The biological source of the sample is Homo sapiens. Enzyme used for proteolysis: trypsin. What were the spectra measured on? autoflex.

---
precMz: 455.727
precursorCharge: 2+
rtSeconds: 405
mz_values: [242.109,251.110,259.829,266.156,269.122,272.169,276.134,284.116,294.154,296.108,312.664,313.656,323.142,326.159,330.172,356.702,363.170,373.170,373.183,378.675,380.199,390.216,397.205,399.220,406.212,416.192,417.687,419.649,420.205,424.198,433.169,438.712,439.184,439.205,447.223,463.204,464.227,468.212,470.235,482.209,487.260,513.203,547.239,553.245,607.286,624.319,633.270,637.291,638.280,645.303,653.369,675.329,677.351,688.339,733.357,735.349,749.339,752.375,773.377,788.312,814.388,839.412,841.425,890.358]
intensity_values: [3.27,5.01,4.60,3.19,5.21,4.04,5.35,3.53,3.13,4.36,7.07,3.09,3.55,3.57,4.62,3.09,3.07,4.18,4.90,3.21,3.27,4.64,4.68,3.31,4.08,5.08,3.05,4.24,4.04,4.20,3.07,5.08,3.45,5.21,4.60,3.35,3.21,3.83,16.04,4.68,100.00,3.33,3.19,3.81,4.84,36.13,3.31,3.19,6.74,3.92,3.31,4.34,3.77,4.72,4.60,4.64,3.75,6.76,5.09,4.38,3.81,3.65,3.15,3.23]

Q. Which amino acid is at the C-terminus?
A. Arginine [R].

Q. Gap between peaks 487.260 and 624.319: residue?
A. The two peaks differ by 137.059; this matches histidine (H), residue mass 137.059.

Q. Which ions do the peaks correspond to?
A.
m/z 390.216: y3 +NTR
m/z 487.260: y4 +P
m/z 624.319: y5 +H
m/z 312.664: y5 2+
m/z 752.375: y6 +Q
m/z 839.412: y7 +S
m/z 420.205: y7 2+
m/z 424.198: b4
m/z 373.183: y3-NH3
m/z 470.235: y4-NH3
m/z 607.286: y5-NH3
m/z 735.349: y6-NH3
m/z 269.122: b3-H2O
m/z 447.223: prec-NH3 2+

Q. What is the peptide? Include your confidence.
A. ASQHPNTR (0.99)

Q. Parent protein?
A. NADPH oxidase 2 (CYBB, P04839), residues 524 to 531.

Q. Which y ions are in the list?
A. y3, y4, y5, y6 and y7.